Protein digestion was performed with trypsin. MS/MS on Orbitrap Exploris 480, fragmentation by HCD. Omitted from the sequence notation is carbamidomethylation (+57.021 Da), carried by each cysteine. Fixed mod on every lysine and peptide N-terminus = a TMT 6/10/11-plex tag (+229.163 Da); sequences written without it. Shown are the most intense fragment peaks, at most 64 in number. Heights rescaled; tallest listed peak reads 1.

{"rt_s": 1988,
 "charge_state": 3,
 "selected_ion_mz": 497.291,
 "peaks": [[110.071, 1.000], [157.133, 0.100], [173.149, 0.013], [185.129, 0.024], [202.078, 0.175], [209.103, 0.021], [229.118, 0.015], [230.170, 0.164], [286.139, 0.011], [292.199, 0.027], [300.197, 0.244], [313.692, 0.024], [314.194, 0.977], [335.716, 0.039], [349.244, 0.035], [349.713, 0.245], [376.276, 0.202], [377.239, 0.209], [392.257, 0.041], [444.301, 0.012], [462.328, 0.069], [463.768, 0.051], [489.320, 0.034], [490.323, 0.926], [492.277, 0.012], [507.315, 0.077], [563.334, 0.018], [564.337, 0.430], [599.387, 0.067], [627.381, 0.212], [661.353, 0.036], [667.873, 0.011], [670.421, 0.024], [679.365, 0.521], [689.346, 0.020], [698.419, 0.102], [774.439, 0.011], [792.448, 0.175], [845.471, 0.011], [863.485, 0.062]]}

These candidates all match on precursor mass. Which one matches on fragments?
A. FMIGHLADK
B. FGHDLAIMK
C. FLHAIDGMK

C
Matching the b and y ions to the spectrum gives 2 for A, 4 for B and 14 for C.

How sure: 99%
Matched peaks:
ion	m/z
y1	376.276
y2	507.315
y3	564.337
y4	679.365
y5	792.448
y6	863.485
b1	377.239
b2	490.323
b3	627.381
b3^2	314.194
b4	698.419
b4^2	349.713
b6^2	463.768
b7^2	492.277
y4-H2O	661.353
y5-H2O	774.439
y6-H2O	845.471
a1	349.244
a2	462.328
a3	599.387
a4	670.421
int. AI-CO	157.133
int. AI	185.129
int. HA	209.103
int. ID	229.118
int. IDG	286.139
H immonium	110.071
intact tag	230.170